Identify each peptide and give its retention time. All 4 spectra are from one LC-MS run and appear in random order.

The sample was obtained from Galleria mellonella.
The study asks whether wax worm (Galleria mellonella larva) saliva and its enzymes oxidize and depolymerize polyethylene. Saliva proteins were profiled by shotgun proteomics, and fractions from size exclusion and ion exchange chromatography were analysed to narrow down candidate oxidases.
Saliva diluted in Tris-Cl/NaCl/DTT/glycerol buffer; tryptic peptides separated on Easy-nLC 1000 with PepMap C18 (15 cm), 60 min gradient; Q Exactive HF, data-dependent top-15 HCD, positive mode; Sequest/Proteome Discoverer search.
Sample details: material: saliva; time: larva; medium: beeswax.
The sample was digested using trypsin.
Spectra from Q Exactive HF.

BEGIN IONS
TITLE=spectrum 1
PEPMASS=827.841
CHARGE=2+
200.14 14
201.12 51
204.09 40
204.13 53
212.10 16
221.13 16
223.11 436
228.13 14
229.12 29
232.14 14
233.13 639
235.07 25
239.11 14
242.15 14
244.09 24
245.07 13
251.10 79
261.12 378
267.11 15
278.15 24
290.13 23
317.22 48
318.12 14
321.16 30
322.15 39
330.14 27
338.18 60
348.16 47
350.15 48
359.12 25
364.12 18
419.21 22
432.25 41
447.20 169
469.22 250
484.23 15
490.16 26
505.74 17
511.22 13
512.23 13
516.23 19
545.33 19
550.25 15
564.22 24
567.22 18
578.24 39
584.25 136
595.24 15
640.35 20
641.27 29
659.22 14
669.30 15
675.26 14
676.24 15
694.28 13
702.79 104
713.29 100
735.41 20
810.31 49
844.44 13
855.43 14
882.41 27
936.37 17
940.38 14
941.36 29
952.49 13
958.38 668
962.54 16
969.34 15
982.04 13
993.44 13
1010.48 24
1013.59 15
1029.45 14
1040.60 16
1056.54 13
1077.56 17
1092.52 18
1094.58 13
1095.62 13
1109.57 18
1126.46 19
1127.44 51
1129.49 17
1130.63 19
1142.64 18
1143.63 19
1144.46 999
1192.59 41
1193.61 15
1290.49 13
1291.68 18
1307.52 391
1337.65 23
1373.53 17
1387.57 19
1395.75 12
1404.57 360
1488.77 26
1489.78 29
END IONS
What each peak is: 1144.46 -> y(8) | 958.38 -> y(7) | 233.13 -> internal YP-CO | 223.11 -> a(2) | 1307.52 -> y(9) | 261.12 -> internal YP | 1404.57 -> y(10) | 469.22 -> y(3) | 447.20 -> internal PYW | 584.25 -> y(4) | 702.79 -> y(10)^2+ | 713.29 -> y(5) | 251.10 -> b(2) | 338.18 -> y(2) | 1127.44 -> y(8)-NH3 | 810.31 -> y(6)-NH3 | 350.15 -> internal YW | 348.16 -> b(3) | 322.15 -> internal YW-CO | 578.24 -> internal PYWM | 321.16 -> y(2)-NH3 | 941.36 -> y(7)-NH3 | 330.14 -> b(3)-H2O | 490.16 -> internal MNED | 359.12 -> internal NED | 244.09 -> internal NE | 564.22 -> y(8)-NH3^2+ | 567.22 -> y(4)-NH3 | 1290.49 -> y(9)-NH3 | 694.28 -> y(10)-NH3^2+ | 511.22 -> b(4)
ID: SYPYWMNEDMYR [0.99]
tR = 49.1 min

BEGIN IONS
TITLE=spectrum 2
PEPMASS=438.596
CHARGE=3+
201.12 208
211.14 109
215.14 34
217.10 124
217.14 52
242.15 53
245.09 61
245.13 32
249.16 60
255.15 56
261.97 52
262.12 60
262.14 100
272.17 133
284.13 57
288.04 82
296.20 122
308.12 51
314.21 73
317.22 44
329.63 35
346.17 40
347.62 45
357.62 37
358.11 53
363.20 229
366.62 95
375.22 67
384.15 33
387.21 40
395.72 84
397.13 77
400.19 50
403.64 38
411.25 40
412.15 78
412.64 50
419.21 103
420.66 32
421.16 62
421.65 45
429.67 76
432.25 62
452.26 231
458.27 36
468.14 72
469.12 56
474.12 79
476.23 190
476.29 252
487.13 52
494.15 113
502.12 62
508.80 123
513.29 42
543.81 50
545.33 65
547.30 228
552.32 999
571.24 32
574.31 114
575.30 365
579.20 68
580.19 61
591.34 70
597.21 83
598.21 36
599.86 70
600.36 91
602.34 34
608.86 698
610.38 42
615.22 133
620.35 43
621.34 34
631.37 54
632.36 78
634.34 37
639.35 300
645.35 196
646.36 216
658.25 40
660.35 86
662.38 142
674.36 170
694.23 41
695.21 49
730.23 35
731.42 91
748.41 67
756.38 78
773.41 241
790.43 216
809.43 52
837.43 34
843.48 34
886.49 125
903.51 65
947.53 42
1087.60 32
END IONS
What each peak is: 552.32 -> y(9)^2+ | 608.86 -> y(10)^2+ | 773.41 -> y(6)-NH3 | 452.26 -> y(7)^2+ | 790.43 -> y(6) | 645.35 -> y(5)-NH3 | 662.38 -> y(5) | 272.17 -> y(2) | 508.80 -> y(8)^2+ | 296.20 -> internal LSL-H2O | 574.31 -> y(4)-NH3 | 211.14 -> b(2) | 600.36 -> y(10)-H2O^2+ M+1 | 395.72 -> y(6)^2+ | 314.21 -> internal LSL | 599.86 -> y(10)-H2O^2+ | 591.34 -> y(4) | 903.51 -> y(7) | 255.15 -> y(2)-NH3 | 543.81 -> y(9)-NH3^2+ | 387.21 -> y(6)-NH3^2+
ID: PLSLIQAYRPR [0.99]
tR = 30.4 min

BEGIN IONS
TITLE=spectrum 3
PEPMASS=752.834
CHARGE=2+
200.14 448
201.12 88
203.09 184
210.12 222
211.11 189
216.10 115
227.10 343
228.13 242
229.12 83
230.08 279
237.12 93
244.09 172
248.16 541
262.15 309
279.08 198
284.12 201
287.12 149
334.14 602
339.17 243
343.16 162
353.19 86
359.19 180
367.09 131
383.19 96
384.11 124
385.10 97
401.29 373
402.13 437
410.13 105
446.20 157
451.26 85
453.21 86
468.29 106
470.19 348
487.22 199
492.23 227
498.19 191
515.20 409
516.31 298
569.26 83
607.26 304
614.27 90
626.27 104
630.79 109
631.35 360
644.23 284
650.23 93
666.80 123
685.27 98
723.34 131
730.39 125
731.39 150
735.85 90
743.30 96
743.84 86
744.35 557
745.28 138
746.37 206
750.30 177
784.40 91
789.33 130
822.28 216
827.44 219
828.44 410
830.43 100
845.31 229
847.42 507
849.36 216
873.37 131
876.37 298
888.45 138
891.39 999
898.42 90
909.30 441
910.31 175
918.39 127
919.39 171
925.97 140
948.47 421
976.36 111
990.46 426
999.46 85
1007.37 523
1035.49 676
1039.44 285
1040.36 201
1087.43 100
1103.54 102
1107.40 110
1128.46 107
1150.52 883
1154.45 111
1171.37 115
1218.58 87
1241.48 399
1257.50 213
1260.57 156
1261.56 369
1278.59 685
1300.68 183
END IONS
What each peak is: 891.39 -> y(7) | 248.16 -> y(2) | 402.13 -> b(4) | 990.46 -> y(8) | 607.26 -> y(5) | 492.23 -> y(4) | 1257.50 -> b(11) | 487.22 -> y(8)-NH3^2+ | 498.19 -> b(5)-NH3 | 359.19 -> y(3)-H2O | 343.16 -> internal NDL | 446.20 -> y(7)^2+ | 873.37 -> y(7)-H2O | 384.11 -> b(4)-H2O | 666.80 -> y(11)^2+ | 1128.46 -> b(10) | 1103.54 -> y(9) | 385.10 -> b(4)-NH3 | 898.42 -> b(8) | 614.27 -> b(6) | 1218.58 -> y(10)
ID: GDNDLVHFDDETK [0.99]
tR = 24.1 min

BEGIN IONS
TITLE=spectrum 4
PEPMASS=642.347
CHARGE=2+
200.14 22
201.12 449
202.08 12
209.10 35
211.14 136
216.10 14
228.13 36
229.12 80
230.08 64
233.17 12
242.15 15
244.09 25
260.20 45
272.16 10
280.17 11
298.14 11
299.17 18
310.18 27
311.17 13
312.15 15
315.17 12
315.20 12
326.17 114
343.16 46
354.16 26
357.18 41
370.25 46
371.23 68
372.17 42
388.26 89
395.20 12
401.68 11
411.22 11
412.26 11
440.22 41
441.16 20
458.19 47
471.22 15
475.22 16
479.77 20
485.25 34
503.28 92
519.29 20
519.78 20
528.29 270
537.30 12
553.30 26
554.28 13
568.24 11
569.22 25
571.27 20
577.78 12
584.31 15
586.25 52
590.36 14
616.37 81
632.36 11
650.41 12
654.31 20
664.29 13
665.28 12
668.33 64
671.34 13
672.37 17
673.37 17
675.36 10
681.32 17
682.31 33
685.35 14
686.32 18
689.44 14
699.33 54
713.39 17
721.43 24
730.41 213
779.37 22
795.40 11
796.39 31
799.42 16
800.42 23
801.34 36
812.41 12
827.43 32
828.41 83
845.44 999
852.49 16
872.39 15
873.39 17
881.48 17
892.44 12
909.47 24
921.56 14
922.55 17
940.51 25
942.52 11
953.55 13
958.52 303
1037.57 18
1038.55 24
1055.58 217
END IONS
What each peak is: 845.44 -> y(7) | 201.12 -> a(2) | 958.52 -> y(8) | 528.29 -> y(9)^2+ | 1055.58 -> y(9) | 730.41 -> y(6) | 211.14 -> internal LP | 326.17 -> b(3) | 503.28 -> y(4) | 388.26 -> y(3) | 828.41 -> y(7)-NH3 | 616.37 -> y(5) | 229.12 -> b(2) | 371.23 -> y(3)-NH3 | 668.33 -> b(6) | 230.08 -> internal N[+0.9840]N | 458.19 -> internal N[+0.9840]NLD | 343.16 -> internal IN[+0.9840]N | 370.25 -> y(3)-H2O | 260.20 -> y(2) | 357.18 -> internal LDQ | 228.13 -> internal NL | 827.43 -> y(7)-H2O | 553.30 -> internal PIN[+0.9840]NL | 244.09 -> internal DQ | 940.51 -> y(8)-H2O | 1038.55 -> y(9)-NH3 | 200.14 -> internal NL-CO | 519.78 -> y(9)-H2O^2+ M+1 | 479.77 -> y(8)^2+ | 519.29 -> y(9)-H2O^2+ | 1037.57 -> y(9)-H2O | 713.39 -> y(6)-NH3 | 242.15 -> internal QL | 216.10 -> internal DQ-CO | 554.28 -> b(5) | 202.08 -> internal N[+0.9840]N-CO
ID: DLPIN[+0.9840]NLDQLK [0.98]
tR = 43.3 min